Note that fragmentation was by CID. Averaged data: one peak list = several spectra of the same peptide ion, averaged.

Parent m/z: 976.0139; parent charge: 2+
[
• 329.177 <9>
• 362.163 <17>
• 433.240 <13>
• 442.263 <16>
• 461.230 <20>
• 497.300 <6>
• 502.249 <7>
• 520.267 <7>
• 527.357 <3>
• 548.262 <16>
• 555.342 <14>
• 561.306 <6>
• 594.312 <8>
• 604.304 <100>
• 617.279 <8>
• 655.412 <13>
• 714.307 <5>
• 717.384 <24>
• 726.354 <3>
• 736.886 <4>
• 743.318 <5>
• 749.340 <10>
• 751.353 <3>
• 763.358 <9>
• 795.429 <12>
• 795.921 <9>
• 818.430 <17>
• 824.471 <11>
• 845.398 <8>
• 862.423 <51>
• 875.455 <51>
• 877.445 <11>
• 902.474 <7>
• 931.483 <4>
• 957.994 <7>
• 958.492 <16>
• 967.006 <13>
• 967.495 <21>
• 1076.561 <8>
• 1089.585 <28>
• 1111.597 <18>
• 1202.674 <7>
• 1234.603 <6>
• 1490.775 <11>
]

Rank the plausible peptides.
FVDVSSNLLTGTLPSC[Carbamidomethyl]LK
Estimated confidence: almost certain, 99%

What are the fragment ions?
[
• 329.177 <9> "unassigned"
• 362.163 <17> "b3"
• 433.240 <13> "a4"
• 442.263 <16> "int NLLT"
• 461.230 <20> "b4"
• 497.300 <6> "unassigned"
• 502.249 <7> "unassigned"
• 520.267 <7> "a5"
• 527.357 <3> "unassigned"
• 548.262 <16> "b5"
• 555.342 <14> "unassigned"
• 561.306 <6> "unassigned"
• 594.312 <8> "unassigned"
• 604.304 <100> "y5"
• 617.279 <8> "b6-H2O"
• 655.412 <13> "unassigned"
• 714.307 <5> "unassigned"
• 717.384 <24> "y6"
• 726.354 <3> "unassigned"
• 736.886 <4> "y14-H2O²⁺"
• 743.318 <5> "unassigned"
• 749.340 <10> "b7"
• 751.353 <3> "unassigned"
• 763.358 <9> "unassigned"
• 795.429 <12> "y15²⁺"
• 795.921 <9> "y15²⁺ 13C"
• 818.430 <17> "y7"
• 824.471 <11> "unassigned"
• 845.398 <8> "b8-NH3"
• 862.423 <51> "b8"
• 875.455 <51> "y8"
• 877.445 <11> "unassigned"
• 902.474 <7> "y17²⁺"
• 931.483 <4> "unassigned"
• 957.994 <7> "unassigned"
• 958.492 <16> "b9-NH3"
• 967.006 <13> "precursor-H2O²⁺"
• 967.495 <21> "precursor-NH3²⁺"
• 1076.561 <8> "b10"
• 1089.585 <28> "y10"
• 1111.597 <18> "unassigned"
• 1202.674 <7> "y11"
• 1234.603 <6> "b12"
• 1490.775 <11> "y14"
]

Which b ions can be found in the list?
b3, b4, b5, b7, b8, b10 and b12.

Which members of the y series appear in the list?
y5, y6, y7, y8, y10, y11, y14, y15 and y17.

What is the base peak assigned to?
The peak at m/z 604.304 comes from y5, that is, the last 5 residues (PSCLK), charge 1+.